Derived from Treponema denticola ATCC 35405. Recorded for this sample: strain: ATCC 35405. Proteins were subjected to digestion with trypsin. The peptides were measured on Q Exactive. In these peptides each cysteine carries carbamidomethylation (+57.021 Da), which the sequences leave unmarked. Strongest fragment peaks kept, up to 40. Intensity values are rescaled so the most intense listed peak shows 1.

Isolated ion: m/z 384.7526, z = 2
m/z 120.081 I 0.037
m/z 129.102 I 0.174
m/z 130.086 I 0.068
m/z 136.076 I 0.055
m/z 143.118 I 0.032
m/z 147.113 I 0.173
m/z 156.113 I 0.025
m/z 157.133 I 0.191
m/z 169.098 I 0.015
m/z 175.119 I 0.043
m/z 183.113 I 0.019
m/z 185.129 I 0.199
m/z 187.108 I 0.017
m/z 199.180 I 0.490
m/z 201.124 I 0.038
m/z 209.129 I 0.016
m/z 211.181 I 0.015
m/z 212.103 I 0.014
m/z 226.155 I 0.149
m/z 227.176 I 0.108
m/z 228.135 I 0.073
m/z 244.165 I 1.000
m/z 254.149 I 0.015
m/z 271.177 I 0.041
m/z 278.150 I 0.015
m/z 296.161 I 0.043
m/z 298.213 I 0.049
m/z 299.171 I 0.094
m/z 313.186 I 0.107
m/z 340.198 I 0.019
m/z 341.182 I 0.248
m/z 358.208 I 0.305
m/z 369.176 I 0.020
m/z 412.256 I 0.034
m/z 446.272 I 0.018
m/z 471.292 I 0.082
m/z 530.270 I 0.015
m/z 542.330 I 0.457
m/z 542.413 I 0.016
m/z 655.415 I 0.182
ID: ILAINPK (confidence 50%) or IIALNPK (confidence 50%)
Leucine and isoleucine cannot be told apart here.
Precursor neutral mass: 767.491 Da
Matched peaks under the best match: y1-H2O = 129.102; y1-NH3 = 130.086; y1 = 147.113; int LA-CO = 157.133; int LA = 185.129; a2 = 199.180; int NP = 212.103; y2-H2O = 226.155; b2 = 227.176; int IN = 228.135; y2 = 244.165; b3 = 298.213; int AIN = 299.171; y3-H2O = 340.198; y3-NH3 = 341.182; y3 = 358.208; int LAIN = 412.256; y4 = 471.292; y5 = 542.330; y6 = 655.415